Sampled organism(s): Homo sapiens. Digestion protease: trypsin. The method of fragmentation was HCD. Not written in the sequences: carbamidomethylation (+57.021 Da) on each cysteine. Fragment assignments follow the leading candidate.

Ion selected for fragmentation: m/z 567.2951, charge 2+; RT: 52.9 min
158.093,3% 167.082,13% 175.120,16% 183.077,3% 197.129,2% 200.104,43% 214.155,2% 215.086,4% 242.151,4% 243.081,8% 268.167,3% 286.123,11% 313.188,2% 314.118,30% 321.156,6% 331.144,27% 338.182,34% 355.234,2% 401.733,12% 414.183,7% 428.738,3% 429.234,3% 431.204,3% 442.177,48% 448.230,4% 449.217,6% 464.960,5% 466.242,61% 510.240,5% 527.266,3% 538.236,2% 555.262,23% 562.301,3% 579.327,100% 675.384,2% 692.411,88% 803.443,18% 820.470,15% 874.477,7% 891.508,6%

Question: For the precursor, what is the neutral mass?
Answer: Neutral mass = 2 × (m/z − 1.00728) = 1132.576 Da.

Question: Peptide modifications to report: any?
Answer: Yes, modified as follows: cyclisation to pyroglutamate on the N-terminus.

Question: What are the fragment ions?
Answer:
175.120	y_1 +R
338.182	y_2 +Y
466.242	y_3 +Q
579.327	y_4 +L
692.411	y_5 +L
820.470	y_6 +Q
891.508	y_7 +A
243.081	b_2 +[-17.0265]-QM
314.118	b_3 +A
442.177	b_4 +Q
555.262	b_5 +L
158.093	y_1-NH3
321.156	y_2-NH3
448.230	y_3-H2O
449.217	y_3-NH3
562.301	y_4-NH3
675.384	y_5-NH3
803.443	y_6-NH3
874.477	y_7-NH3
538.236	b_5-NH3
215.086	a_2
286.123	a_3
414.183	a_4
527.266	a_5
200.104	internal AQ
214.155	internal QL-CO
242.151	internal QL
313.188	internal AQL
331.144	internal MAQ
355.234	internal QLL

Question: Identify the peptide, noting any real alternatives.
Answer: [-17.0265]-QMAQLLQYR
Est. probability: 99%

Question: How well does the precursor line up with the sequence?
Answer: The theoretical m/z is 567.2922, which gives an error of +5.1 ppm.

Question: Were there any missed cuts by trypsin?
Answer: None.

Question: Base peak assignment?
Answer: Ion: y_4. m/z: 579.327. Corresponds to the last 4 residues (LQYR), charge 1+.

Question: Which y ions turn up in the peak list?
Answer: y1, y2, y3, y4, y5, y6 and y7.